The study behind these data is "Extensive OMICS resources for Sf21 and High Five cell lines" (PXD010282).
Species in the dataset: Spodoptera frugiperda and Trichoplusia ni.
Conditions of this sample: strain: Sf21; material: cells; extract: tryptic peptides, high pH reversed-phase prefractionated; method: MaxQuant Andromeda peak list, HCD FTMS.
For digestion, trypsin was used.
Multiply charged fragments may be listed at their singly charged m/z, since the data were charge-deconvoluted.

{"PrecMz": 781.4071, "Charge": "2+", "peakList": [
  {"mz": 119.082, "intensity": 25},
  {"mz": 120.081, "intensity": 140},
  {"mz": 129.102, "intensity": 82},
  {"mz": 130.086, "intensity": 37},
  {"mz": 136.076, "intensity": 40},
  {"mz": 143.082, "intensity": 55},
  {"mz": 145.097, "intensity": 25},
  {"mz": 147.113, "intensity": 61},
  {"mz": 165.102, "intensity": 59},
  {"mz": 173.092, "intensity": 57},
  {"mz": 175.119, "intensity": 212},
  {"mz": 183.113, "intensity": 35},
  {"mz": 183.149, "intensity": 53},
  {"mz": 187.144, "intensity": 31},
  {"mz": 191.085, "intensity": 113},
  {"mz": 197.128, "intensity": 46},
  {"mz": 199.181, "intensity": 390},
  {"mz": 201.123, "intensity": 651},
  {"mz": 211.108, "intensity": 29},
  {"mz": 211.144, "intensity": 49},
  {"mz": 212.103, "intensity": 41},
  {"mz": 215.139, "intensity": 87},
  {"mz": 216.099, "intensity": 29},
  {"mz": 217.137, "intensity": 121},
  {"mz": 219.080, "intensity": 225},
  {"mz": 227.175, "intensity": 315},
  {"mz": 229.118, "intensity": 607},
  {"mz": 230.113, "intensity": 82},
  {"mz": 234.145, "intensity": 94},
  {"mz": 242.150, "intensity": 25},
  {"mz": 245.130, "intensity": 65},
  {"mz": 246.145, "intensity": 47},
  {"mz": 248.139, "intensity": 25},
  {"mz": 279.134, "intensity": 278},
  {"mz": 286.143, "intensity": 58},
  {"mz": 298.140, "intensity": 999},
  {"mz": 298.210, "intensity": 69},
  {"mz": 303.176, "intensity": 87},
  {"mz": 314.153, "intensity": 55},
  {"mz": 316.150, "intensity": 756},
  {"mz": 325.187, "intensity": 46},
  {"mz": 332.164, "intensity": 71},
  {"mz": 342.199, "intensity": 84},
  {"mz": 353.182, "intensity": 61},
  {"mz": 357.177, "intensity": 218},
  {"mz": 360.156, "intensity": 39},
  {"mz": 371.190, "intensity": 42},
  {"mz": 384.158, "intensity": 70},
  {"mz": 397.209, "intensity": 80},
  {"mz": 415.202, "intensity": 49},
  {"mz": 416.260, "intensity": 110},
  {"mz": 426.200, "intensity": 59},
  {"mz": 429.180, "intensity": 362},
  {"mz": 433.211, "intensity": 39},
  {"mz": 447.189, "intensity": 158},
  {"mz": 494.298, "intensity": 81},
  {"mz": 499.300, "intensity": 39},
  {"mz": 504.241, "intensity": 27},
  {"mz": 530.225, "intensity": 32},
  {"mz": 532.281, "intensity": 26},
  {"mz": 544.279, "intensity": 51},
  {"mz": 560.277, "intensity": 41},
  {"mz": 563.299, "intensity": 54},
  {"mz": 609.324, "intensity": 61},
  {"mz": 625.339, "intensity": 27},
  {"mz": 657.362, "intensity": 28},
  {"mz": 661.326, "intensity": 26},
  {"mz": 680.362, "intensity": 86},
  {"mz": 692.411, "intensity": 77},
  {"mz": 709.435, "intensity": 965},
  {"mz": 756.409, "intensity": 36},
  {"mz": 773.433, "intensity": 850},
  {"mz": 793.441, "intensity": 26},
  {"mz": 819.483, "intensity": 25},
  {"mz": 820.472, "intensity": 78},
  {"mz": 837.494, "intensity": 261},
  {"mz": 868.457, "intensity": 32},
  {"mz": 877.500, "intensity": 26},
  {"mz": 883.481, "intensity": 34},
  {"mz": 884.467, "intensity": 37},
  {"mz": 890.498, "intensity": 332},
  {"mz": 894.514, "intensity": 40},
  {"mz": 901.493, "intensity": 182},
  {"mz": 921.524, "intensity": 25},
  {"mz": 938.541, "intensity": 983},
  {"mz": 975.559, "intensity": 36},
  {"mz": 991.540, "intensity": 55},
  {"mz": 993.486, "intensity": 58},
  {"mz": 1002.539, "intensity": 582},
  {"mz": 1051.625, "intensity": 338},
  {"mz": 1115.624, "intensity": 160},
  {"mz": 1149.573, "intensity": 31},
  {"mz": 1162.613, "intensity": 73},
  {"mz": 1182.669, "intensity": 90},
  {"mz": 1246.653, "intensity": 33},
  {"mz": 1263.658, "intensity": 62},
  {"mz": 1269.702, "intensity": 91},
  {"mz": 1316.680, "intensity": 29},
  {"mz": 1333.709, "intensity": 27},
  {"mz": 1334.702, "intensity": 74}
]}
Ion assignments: y_1 175.12, y_2 303.18, y_3 416.26, y_4 563.30, y_6 773.43, y_7 901.49, y_8 1002.54, y_9 1115.62, y_10 1246.65, y_11 1333.71, b_2 229.12, b_3 316.15, b_4 447.19, b_5 560.28, b_6 661.33, y_4-CH4SO 499.30, y_6-CH4SO 709.44, y_6-NH3 756.41, y_7-CH4SO 837.49, y_7-NH3 884.47, y_8-CH4SO 938.54, y_9-CH4SO 1051.63, y_10-CH4SO 1182.67, y_11-CH4SO 1269.70, y_11-NH3 1316.68, b_2-H2O 211.11, b_3-H2O 298.14, b_4-H2O 429.18, a_2 201.12, a_5 532.28, internal-PL-CO 183.15, internal-IT-CO 187.14, internal-SM-CO 191.09, internal-IT-H2O 197.13, internal-PL 211.14, internal-TQ-H2O 212.10, internal-IT 215.14, internal-MI-CO 217.14, internal-SM 219.08, internal-TQ 230.11, internal-LQ 242.15, internal-MI 245.13, internal-LSM-H2O 314.15, internal-LSM 332.16, internal-SMIT 433.21
Assignment: DLSMITQPLM[+15.9949]LQR
P(correct): 0.99
Alternatives: -
Mods: oxidation on M10 | Precursor mass error: -0.5 ppm | Cleavages seen: 10 of 12 | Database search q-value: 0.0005 | Protein: Extended synaptotagmin-1 isoform X1 (LOC118262409, A0A9R0EFH1) | Residues: 542-554 | Protein's organism: Spodoptera frugiperda | Precursor neutral mass: 1560.800 Da